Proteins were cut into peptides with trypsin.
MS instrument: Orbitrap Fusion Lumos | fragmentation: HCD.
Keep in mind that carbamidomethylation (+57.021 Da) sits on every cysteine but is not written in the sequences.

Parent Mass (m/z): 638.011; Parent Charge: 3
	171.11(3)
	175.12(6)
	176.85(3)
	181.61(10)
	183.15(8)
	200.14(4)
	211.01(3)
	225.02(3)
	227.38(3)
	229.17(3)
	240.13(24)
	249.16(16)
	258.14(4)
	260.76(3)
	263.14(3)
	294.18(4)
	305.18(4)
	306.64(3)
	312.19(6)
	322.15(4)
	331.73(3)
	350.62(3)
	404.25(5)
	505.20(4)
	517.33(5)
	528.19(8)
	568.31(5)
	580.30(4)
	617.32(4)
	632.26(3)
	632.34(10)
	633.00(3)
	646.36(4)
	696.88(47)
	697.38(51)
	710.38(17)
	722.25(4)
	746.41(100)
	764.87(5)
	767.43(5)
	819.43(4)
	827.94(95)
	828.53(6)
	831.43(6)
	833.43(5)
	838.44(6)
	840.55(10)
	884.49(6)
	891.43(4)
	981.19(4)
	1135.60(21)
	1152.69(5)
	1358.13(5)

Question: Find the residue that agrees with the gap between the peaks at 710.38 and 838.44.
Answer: Spacing 128.06 -> glutamine (Q), residue mass 128.06.

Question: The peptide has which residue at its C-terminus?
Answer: Arginine, i.e. R.

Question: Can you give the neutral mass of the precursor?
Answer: 1911.011 Da; that is (m/z − 1.00728) times 3.

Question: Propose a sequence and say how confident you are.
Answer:
- GSLYVTRPSLQGYITTR (very strong, 99%)

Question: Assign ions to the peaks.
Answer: 746.41 [y13^2] | 827.94 [y14^2] | 697.38 [y12^2 isotope] | 696.88 [y12^2] | 240.13 [b3-H2O] | 1135.60 [y10] | 710.38 [y6] | 632.34 [precursor-NH3^3] | 884.49 [y15^2] | 838.44 [y7] | 175.12 [y1] | 568.31 [y10^2] | 258.14 [b3] | 819.43 [y14-NH3^2] | 646.36 [y11^2] | 263.14 [internal YV]

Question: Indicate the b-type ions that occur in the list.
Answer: b3.

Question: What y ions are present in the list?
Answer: y1, y6, y7, y10, y11, y12, y13, y14 and y15.

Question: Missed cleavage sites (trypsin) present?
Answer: Count: 0.